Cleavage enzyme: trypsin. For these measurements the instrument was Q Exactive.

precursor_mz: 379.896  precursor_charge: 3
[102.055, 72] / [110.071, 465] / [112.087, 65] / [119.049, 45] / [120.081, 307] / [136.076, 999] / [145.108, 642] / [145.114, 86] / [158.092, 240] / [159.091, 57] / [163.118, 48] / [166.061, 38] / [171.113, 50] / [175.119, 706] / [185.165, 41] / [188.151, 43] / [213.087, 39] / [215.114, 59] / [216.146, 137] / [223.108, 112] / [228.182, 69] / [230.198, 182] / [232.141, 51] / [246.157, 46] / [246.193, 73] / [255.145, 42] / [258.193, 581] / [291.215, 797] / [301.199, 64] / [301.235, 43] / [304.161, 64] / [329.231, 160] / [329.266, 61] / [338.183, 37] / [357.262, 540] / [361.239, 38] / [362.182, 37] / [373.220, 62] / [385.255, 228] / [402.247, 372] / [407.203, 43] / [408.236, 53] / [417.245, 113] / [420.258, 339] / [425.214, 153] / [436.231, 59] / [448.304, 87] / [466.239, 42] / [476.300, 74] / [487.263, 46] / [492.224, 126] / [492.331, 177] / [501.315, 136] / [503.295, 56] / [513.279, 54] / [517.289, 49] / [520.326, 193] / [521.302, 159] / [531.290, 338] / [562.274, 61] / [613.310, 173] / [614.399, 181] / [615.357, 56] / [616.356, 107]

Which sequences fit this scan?
(itraq4)-IVYPTEK(itraq4), 95%

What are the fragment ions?
291.215: y1, 420.258: y2, 521.302: y3, 258.193: b1, 357.262: b2, 520.326: b3, 402.247: y2-18, 503.295: y3-18, 230.198: a1, 329.266: a2, 492.331: a3, 102.055: immonium E, 136.076: immonium Y, 145.108: intact tag